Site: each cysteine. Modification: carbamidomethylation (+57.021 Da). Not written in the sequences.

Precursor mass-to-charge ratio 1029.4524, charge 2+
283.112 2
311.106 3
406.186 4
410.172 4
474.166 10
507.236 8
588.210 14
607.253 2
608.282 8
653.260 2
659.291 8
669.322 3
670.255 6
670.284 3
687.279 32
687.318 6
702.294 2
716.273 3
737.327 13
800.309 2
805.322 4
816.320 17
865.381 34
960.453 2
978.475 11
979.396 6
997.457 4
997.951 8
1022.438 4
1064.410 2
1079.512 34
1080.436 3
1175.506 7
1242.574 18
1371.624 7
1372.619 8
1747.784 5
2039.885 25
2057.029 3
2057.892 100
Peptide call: M[Oxidation]YYNVEYTIQETTCAR
Match confidence: 0.99
Also possible: none close
Molecular formula: C88H132N22O31S2 | Theoretical neutral mass: 2056.8870 Da | Share of listed intensity explained: 82% | Bond coverage: 12 of 15 | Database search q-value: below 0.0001 | Observed mass: 2056.890 Da | Order not fixed by the main ion series: M1-Y2, C14-R16
Labelled peaks: 283.11 is a2 | 311.11 is b2 | 406.19 is y3 | 410.17 is b3-CH4SO | 474.17 is b3 | 507.24 is y4 | 588.21 is b4 | 608.28 is y5 | 670.26 is b5-NH3 | 687.28 is b5 | 737.33 is y6 | 816.32 is b6 | 865.38 is y7 | 960.45 is y8-H2O | 978.48 is y8 | 979.40 is b7 | 1079.51 is y9 | 1080.44 is b8 | 1175.51 is b9-H2O | 1242.57 is y10 | 1371.62 is y11 | 1372.62 is y11+i | 1747.78 is y14 | 2057.89 is precursor

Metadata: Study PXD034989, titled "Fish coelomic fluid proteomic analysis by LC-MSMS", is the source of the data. Protein digestion was performed with trypsin. Tandem mass spectra were obtained on timsTOF Pro.